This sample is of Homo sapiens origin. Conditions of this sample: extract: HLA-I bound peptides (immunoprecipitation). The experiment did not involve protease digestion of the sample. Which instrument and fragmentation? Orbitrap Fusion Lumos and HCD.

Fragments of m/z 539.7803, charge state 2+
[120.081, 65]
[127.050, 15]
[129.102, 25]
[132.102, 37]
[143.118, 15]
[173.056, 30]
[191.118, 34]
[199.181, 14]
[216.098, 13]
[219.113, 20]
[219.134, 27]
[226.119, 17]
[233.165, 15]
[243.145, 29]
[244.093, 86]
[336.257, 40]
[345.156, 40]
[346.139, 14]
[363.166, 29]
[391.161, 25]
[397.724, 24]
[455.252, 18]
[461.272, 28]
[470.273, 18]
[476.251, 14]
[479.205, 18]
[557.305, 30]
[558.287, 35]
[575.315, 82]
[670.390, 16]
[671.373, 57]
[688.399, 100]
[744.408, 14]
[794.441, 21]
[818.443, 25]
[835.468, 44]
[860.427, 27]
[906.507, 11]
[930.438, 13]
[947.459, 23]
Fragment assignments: 132.10 y1; 219.13 y2; 461.27 y4; 575.32 y5; 688.40 y6; 835.47 y7; 906.51 y8; 173.06 b2; 244.09 b3; 391.16 b4; 860.43 b8; 947.46 b9; 557.31 y5-H2O; 558.29 y5-NH3; 670.39 y6-H2O; 671.37 y6-NH3; 818.44 y7-NH3; 930.44 b9-NH3; 216.10 a3; 363.17 a4; 191.12 internal AF-CO; 219.11 internal AF; 243.15 internal NK; 470.27 internal LNKN; 120.08 F immonium
Leading candidate: GDAFLNKNSI, 99%
Mods: none
Molecular formula: C47H75N13O16
Calculated mass: 1077.5455 Da
Error: +0.5 ppm
Intensity explained: 75%
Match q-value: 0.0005
Residues the ladder does not order: G1-D2, K7-N8